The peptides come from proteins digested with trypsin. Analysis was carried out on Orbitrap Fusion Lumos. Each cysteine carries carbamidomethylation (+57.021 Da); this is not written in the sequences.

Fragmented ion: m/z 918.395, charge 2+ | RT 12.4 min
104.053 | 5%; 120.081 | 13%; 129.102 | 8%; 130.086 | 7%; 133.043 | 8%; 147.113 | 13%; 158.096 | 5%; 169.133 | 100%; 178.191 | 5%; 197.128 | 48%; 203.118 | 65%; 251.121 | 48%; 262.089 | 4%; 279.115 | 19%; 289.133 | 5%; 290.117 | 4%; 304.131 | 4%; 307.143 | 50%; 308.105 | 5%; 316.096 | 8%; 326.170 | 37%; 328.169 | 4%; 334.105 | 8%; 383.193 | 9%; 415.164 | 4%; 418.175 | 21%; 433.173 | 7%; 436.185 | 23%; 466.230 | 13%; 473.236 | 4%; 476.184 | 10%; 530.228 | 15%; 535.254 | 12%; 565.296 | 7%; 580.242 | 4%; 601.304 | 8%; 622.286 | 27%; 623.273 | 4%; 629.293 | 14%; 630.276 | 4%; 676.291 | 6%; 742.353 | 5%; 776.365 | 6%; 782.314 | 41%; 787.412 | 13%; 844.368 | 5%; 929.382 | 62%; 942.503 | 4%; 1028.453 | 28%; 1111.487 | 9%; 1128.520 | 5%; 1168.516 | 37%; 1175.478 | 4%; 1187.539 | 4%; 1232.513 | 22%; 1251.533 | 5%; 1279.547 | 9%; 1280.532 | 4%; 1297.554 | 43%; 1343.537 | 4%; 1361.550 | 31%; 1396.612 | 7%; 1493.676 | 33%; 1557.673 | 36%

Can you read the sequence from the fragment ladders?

Precursor (2+) at m/z 918.395: neutral mass 1834.775 Da.

Take water plus a proton (19.018) as the start and read the y series from the C-terminus:
y1 147.113: +128.095 = K
y2 307.143: +160.030 = C(+57.02)
y3 436.185: +129.042 = E
y4 535.254: +99.069 = V
y5 622.286: +87.032 = S
y6 782.314: +160.028 = C(+57.02)
y7 929.382: +147.068 = F
y8 1028.453: +99.071 = V
y9 1175.478: +147.025 = M(+15.99)
y10 1232.513: +57.035 = G
y11 1361.550: +129.037 = E
y13 1557.673: +196.123 = perhaps P + V (order unknown)
MH+ - last y ion: 278.11 = perhaps D + Y, or F + M (order unknown)

Result: <gap 278.11><gap 196.123>EGM(ox)VFCSVECK, incomplete where a mass is shown.

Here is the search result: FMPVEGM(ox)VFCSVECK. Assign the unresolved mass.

Gap 278.11 -> FM (278.109)
Gap 196.123 -> PV (196.121)
The peptide's calculated mass is 1834.776 Da.

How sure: near certain, 99%
Marked peaks:
- 104.053: immonium M
- 120.081: immonium F
- 129.102: y1-H2O
- 130.086: y1-NH3
- 133.043: immonium C(cam)
- 147.113: y1
- 169.133: internal PV-CO
- 197.128: internal PV
- 251.121: a2
- 279.115: b2
- 289.133: y2-H2O
- 290.117: y2-NH3
- 304.131: internal GM(ox)V
- 307.143: y2
- 308.105: internal FC
- 316.096: internal EGM(ox)-H2O
- 326.170: internal PVE
- 328.169: internal MPV
- 334.105: internal EGM(ox)
- 383.193: internal PVEG
- 418.175: y3-H2O
- 433.173: internal VEGM(ox)
- 436.185: y3
- 530.228: internal PVEGM(ox)
- 535.254: y4
- 622.286: y5
- 629.293: internal PVEGM(ox)V
- 782.314: y6
- 929.382: y7
- 1028.453: y8
- 1111.487: y9-CH4SO
- 1168.516: y10-CH4SO
- 1175.478: y9
- 1232.513: y10
- 1297.554: y11-CH4SO
- 1343.537: y11-H2O
- 1361.550: y11
- 1396.612: y12-CH4SO
- 1493.676: y13-CH4SO
- 1557.673: y13